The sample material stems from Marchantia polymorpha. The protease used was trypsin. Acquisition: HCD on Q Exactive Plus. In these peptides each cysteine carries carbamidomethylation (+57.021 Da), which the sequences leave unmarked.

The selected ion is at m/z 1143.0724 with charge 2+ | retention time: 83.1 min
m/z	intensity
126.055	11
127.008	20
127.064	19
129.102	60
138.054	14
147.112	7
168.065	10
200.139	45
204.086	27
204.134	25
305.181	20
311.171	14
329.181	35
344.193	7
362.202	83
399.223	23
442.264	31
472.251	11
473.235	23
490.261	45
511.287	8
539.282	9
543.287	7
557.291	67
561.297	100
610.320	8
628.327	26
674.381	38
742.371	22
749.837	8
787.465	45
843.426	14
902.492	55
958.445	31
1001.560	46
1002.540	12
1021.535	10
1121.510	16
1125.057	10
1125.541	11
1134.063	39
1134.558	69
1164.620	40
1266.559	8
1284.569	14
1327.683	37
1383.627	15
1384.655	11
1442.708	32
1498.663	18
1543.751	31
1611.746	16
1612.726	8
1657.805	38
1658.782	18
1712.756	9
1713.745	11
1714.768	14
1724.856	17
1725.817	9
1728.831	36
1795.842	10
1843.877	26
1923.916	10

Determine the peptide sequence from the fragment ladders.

The precursor's neutral mass is 2284.130 Da, given m/z 1143.0724 and charge 2+.

y ladder from the C-terminus, baseline water + proton = 19.018:
y1 147.112: +128.094 = K
y2 204.134: +57.022 = G
y3 305.181: +101.047 = T
y4 362.202: +57.021 = G
y5 490.261: +128.059 = Q
y6 561.297: +71.036 = A
y7 674.381: +113.084 = L/I
y8 787.465: +113.084 = L/I
y9 902.492: +115.027 = D
y10 1001.560: +99.068 = V
y11 1164.620: +163.060 = Y
y12 1327.683: +163.063 = Y
y13 1442.708: +115.025 = D
y14 1543.751: +101.043 = T
y15 1657.805: +114.054 = N
y16 1728.831: +71.026 = A
y17 1843.877: +115.046 = D
Delta (MH+ - last y): 441.26 = an unresolved gap

Start at 1.007 (a proton) and follow the b series from the N-terminus:
b2 200.139: +199.132 = a mass that would fit A + K
b3 329.181: +129.042 = E
b4 442.264: +113.083 = L/I
b5 557.291: +115.027 = D
b6 628.327: +71.036 = A
b7 742.371: +114.044 = N
b8 843.426: +101.055 = T
b9 958.445: +115.019 = D
b10 1121.510: +163.065 = Y
b11 1284.569: +163.059 = Y
b12 1383.627: +99.058 = V
b13 1498.663: +115.036 = D
b14 1611.746: +113.083 = L/I
b 1923.916: +312.170 = an unresolved gap

These steps get as far as <gap 199.132>ELDANTDYYVDLLAQGTGK, leaving the gaps open. Read L as L or I.

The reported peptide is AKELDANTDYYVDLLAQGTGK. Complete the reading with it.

AK accounts for the 199.132 gap (calc. 199.132).
Whole peptide: calculated 2284.122 Da, measured 2284.130.

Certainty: very high
Identified fragments: 129.102 = y1-H2O | 147.112 = y1 | 200.139 = b2 | 204.134 = y2 | 305.181 = y3 | 311.171 = b3-H2O | 329.181 = b3 | 344.193 = y4-H2O | 362.202 = y4 | 442.264 = b4 | 472.251 = y5-H2O | 473.235 = y5-NH3 | 490.261 = y5 | 539.282 = b5-H2O | 543.287 = y6-H2O | 557.291 = b5 | 561.297 = y6 | 610.320 = b6-H2O | 628.327 = b6 | 674.381 = y7 | 742.371 = b7 | 749.837 = b13++ | 787.465 = y8 | 843.426 = b8 | 902.492 = y9 | 958.445 = b9 | 1001.560 = y10 | 1121.510 = b10 | 1134.063 = prec-H2O++ | 1134.558 = prec-NH3++ | 1164.620 = y11 | 1266.559 = b11-H2O | 1284.569 = b11 | 1327.683 = y12 | 1383.627 = b12 | 1442.708 = y13 | 1498.663 = b13 | 1543.751 = y14 | 1611.746 = b14 | 1657.805 = y15 | 1728.831 = y16 | 1843.877 = y17 | 1923.916 = b17